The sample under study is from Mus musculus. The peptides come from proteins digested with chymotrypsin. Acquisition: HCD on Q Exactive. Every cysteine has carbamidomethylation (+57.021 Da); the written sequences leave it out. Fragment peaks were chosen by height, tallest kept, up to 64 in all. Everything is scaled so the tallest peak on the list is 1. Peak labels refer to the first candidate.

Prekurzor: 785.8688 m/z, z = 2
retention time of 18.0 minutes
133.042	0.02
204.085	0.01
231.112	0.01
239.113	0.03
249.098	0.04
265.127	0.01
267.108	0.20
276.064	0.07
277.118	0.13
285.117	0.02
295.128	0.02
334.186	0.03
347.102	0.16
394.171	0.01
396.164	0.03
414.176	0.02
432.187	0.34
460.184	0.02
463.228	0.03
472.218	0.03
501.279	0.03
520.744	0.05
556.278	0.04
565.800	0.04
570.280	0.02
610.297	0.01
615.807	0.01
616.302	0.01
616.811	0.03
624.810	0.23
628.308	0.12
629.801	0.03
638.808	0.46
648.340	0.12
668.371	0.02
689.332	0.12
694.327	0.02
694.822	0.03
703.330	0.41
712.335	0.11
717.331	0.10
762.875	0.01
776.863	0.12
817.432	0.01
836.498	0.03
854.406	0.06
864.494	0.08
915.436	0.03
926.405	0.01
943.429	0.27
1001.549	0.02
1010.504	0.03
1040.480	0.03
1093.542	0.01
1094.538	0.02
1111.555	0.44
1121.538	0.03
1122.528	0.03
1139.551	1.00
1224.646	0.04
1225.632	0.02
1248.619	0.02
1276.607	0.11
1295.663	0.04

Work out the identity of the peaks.
y2 +EF at 295.128; y3 +H at 432.187; y5 +PV at 628.308; y7 +PE at 854.406; y8 +R at 1010.504; y9 +T at 1111.555; y9 2+ at 556.278; y10 +L at 1224.646; y11 +A at 1295.663; y11 2+ at 648.340; b2 +CD at 276.064; b3 +A at 347.102; b4 +L at 460.184; b6 +TR at 717.331; b8 +PE at 943.429; b8 2+ at 472.218; b9 +P at 1040.480; b9 2+ at 520.744; b10 +V at 1139.551; b10 2+ at 570.280; b11 +H at 1276.607; b11 2+ at 638.808; b12 2+ +E at 703.330; y2-H2O at 277.118; y3-H2O at 414.176; y5-H2O at 610.297; y9-H2O at 1093.542; b8-NH3 at 926.405; b10-H2O at 1121.538; b10-NH3 at 1122.528; b11-H2O 2+ at 629.801; b12-H2O 2+ at 694.327; b12-NH3 2+ at 694.822; a1 at 133.042; a8 at 915.436; a11 at 1248.619; parent-H2O 2+ at 776.863; internal HE-CO at 239.113; internal HE-H2O at 249.098; internal HE at 267.108; internal PVH at 334.186; internal EPVH at 463.228

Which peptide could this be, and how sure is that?
CDALTRPEPVHEF
Confidence in the match: 99%

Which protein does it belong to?
ADAMTS-like protein 2 (Adamtsl2, Q7TSK7), residues 610 to 622.

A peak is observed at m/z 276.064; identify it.
What appears at m/z 276.064 is b2, namely the first 2 residues (CD), charge 1+.

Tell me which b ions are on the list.
b2, b3, b4, b6, b8, b9, b10, b11 and b12.

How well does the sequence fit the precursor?
Error -1.0 ppm vs. calculated m/z 785.8696.